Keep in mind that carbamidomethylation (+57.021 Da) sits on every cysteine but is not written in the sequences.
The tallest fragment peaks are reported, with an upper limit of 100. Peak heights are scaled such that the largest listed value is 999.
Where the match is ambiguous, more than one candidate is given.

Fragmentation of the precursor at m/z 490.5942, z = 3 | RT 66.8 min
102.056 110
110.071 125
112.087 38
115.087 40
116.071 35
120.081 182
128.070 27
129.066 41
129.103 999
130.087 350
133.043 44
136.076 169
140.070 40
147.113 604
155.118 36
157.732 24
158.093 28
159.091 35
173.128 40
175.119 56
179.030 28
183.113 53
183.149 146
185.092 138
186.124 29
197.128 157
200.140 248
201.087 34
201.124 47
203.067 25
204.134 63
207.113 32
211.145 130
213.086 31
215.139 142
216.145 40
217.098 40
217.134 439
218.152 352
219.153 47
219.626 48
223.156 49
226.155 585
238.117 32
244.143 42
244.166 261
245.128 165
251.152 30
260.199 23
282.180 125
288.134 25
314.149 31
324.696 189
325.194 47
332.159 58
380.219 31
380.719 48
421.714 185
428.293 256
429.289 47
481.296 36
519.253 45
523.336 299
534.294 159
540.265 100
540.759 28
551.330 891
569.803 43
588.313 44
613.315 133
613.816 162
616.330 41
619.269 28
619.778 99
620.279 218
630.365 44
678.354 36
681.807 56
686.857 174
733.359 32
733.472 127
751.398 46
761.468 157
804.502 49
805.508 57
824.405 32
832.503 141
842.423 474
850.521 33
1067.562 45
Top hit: PFSAPKPQ[+0.9840]TSPSPK 99%
PTMs: deamidation on Q8
Molecular formula: C67H104N16O21
Bond coverage: 8 of 13
Observed mass: 1468.761 Da
Ion assignments: 120.08 -> immonium F, 129.10 -> y1-H2O, 130.09 -> y1-NH3, 147.11 -> y1, 217.13 -> a2, 226.16 -> y2-H2O, 244.17 -> y2, 245.13 -> b2, 314.15 -> b3-H2O, 332.16 -> b3, 421.71 -> y8^2, 534.29 -> y10^2, 569.80 -> y11^2, 613.32 -> y12^2, 613.82 -> b12^2, 616.33 -> y6, 678.35 -> y13-NH3^2, 686.86 -> y13^2, 824.41 -> y8-H2O, 842.42 -> y8, 1067.56 -> y10

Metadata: The sample under study is from Homo sapiens. Experimental condition: material: cells; extract: HLA class I bound peptides (immunoprecipitation); fraction: SCX fraction 2. The experiment used HCD for fragmentation.